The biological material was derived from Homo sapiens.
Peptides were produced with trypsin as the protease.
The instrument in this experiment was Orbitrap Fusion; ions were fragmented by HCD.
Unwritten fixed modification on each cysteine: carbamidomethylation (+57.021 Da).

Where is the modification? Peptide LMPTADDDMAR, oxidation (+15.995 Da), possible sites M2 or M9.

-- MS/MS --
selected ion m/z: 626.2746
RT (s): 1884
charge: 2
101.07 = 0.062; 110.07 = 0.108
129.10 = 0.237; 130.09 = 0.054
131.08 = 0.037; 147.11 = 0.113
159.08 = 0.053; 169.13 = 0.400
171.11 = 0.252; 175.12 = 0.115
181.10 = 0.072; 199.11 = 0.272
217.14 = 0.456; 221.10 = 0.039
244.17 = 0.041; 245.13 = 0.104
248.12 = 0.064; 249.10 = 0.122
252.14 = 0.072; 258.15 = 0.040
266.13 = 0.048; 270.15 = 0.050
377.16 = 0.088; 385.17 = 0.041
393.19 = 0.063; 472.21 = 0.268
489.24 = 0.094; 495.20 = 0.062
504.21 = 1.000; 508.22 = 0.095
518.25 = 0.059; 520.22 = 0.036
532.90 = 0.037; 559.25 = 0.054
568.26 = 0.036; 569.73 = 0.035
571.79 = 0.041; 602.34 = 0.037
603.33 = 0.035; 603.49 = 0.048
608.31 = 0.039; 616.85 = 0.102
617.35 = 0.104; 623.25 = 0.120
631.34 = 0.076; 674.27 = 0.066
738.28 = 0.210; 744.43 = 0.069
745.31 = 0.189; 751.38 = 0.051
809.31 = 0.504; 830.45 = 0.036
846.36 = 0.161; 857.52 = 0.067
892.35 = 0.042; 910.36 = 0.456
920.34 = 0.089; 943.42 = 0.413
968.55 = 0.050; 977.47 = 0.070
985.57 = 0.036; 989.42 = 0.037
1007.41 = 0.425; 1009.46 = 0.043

Judged by y9++ at 504.21, y7 at 809.31 and y8 at 910.36, the fit is to M9 and not to M2. The modification is assigned to M9: LMPTADDDM(ox)AR.

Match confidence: very high, 99%
Peak identities:
m/z 171.11: int(PT-CO)
m/z 175.12: y1
m/z 181.10: int(PT-H2O)
m/z 199.11: int(PT)
m/z 217.14: a2
m/z 245.13: b2
m/z 252.14: int(PTA-H2O)
m/z 270.15: int(PTA)
m/z 385.17: int(PTAD)
m/z 393.19: y3
m/z 472.21: y9-CH4SO++
m/z 495.20: y9-H2O++
m/z 504.21: y9++
m/z 508.22: y4
m/z 559.25: y5-CH4SO
m/z 569.73: y10++
m/z 623.25: y5
m/z 674.27: y6-CH4SO
m/z 738.28: y6
m/z 745.31: y7-CH4SO
m/z 809.31: y7
m/z 846.36: y8-CH4SO
m/z 892.35: y8-H2O
m/z 910.36: y8
m/z 943.42: y9-CH4SO
m/z 1007.41: y9